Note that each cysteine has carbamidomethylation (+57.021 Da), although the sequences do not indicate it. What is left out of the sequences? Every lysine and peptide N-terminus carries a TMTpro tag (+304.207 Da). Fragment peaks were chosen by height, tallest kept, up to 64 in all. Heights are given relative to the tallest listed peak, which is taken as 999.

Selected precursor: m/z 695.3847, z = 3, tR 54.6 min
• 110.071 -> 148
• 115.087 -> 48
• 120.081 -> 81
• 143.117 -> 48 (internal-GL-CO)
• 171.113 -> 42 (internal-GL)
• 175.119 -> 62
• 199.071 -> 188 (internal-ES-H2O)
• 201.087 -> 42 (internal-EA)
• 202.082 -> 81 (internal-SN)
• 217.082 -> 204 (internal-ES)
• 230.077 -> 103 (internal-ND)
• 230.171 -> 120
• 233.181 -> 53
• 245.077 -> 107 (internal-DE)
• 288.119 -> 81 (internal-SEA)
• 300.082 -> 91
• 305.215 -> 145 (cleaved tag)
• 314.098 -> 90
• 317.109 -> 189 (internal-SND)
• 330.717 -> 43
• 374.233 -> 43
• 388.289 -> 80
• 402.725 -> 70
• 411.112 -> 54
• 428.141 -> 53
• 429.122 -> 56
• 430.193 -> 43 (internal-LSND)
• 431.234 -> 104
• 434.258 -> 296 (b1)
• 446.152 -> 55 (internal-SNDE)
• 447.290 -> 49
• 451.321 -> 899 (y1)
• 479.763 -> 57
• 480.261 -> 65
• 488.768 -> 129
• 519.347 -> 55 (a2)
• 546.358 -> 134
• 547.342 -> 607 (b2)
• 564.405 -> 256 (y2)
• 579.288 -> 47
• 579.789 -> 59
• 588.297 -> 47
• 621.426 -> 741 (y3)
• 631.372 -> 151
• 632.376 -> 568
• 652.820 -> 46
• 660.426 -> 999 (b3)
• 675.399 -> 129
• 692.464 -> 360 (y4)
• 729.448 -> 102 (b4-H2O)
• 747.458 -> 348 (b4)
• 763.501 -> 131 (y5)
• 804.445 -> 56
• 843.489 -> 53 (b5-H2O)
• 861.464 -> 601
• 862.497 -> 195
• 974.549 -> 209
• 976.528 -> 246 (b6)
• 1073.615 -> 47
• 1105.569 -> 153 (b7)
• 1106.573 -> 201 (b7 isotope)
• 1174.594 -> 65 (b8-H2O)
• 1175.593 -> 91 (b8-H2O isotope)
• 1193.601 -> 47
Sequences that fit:
* ELLSNDESEAAGLK 99%
Elemental formula: C77[13C]14H152N18[15N]4O32
Calculated mass: 2083.1294 Da
Share of listed intensity explained: 64%
Protein's organism: Homo sapiens
Residues whose order the peaks leave open: N5-D6, S8-E9

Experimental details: Sample species: Homo sapiens. Sample conditions: material: cells. The proteins underwent trypsin digestion. Fragmentation was done with HCD.